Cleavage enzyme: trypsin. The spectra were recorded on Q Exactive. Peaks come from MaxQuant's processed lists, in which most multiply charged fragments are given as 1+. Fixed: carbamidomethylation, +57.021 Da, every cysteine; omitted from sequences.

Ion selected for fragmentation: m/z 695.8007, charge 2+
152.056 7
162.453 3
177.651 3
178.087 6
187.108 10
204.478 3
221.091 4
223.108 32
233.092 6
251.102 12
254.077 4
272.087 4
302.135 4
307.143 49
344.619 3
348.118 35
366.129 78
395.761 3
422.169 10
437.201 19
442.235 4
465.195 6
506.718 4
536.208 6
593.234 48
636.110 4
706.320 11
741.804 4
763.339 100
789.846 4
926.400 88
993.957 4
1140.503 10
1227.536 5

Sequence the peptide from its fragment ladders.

Precursor (2+) at m/z 695.8007: neutral mass 1389.587 Da.

y ions in order from the C-terminus, measured from water plus a proton (19.018):
y2 307.143: +288.125 = maybe C(+57.02) + K; order not shown
y3 422.169: +115.026 = D
y4 536.208: +114.039 = N
y5 593.234: +57.026 = G
y6 706.320: +113.086 = L/I
y7 763.339: +57.019 = G
y8 926.400: +163.061 = Y
y10 1140.503: +214.103 = maybe D + V; order not shown
y11 1227.536: +87.033 = S
From the last y ion to the whole peptide (MH+): 163.06 = Y

b series read N-terminus first; origin at a proton (1.007):
b2 251.102: +250.095 = maybe S + Y; order not shown
b3 366.129: +115.027 = D
b4 465.195: +99.066 = V

Combined: YSDVYGLGND{288.125}. These steps give only the mass of each gap. L is written for L/I.

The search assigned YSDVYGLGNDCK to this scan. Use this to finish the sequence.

288.125 = C(+57.02)K (calculated 288.126)
The peptide's calculated mass is 1389.587 Da.

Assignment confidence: near certain, 99%
Fragment ions: y2 +CK = 307.14, y3 +D = 422.17, y4 +N = 536.21, y5 +G = 593.23, y6 +L = 706.32, y7 +G = 763.34, y8 +Y = 926.40, y10 +DV = 1140.50, y11 +S = 1227.54, b2 +YS = 251.10, b3 +D = 366.13, b4 +V = 465.20, b2-18 = 233.09, b3-18 = 348.12, a2 = 223.11, a4 = 437.20, internal YG = 221.09, internal SDV = 302.14